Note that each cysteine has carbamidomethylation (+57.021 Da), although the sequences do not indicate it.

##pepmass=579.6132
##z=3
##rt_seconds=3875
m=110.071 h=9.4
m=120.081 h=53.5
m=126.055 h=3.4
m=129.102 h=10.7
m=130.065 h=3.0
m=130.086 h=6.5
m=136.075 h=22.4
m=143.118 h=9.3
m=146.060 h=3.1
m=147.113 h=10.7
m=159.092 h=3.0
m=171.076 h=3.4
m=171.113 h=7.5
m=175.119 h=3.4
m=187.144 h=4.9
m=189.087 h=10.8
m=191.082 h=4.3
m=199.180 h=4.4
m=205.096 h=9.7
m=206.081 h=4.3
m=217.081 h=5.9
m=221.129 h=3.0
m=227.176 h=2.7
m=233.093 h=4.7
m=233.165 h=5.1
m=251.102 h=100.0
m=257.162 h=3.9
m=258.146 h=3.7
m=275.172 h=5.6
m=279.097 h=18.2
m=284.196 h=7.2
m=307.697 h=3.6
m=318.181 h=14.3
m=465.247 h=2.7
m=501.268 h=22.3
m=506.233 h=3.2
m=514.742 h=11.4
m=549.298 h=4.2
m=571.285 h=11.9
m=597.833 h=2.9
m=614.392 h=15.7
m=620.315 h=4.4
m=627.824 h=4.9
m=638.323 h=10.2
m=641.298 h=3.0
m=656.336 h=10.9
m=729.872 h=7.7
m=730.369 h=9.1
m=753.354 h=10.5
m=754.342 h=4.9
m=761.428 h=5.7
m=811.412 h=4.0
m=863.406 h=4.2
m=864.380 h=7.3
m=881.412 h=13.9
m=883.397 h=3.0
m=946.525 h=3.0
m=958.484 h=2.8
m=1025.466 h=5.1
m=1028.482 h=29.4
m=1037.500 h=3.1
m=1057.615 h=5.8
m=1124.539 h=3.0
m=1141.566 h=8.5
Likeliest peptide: DYFGLLFQDHPEQK
Est. probability: 99%
Competing matches: none
Theoretical neutral mass: 1735.8206 Da | Intensity explained: 79% | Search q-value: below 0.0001 | Source protein: Band 4.1-like protein 2 (Epb41l2, O70318) | Protein's organism: Mus musculus | Neutral mass: 1735.818 Da | Residues whose order the peaks leave open: P11-E12
Peak assignments:
imm(H) 110.071
imm(F) 120.081
y1-H2O 129.102
y1-NH3 130.086
imm(Y) 136.075
int. GL-CO 143.118
y1 147.113
int. GL 171.113
int. LL-CO 199.180
int. FG 205.096
int. LL 227.176
a2 251.102
y2-H2O 257.162
y2-NH3 258.146
y2 275.172
b2 279.097
int. GLL 284.196
int. FGL 318.181
y4 501.268
y8-NH3++ 506.233
y8++ 514.742
y9++ 571.285
y5-H2O 620.315
y10++ 627.824
y5 638.323
y11++ 656.336
y12++ 729.872
y12++ M+1 730.369
y6 753.354
y13++ 811.412
y7-H2O 863.406
y7-NH3 864.380
y7 881.412
y8 1028.482
y9-NH3 1124.539
y9 1141.566

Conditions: Species in the dataset: Homo sapiens and Mus musculus. Recorded for this sample: strain: C57BL/6; material: cerebellum; genotype: Sacs knockout; extract: whole tissue lysate (8 M urea); method: Orbitrap Exploris 480. Enzyme used for proteolysis: trypsin. Ions fragmented via HCD.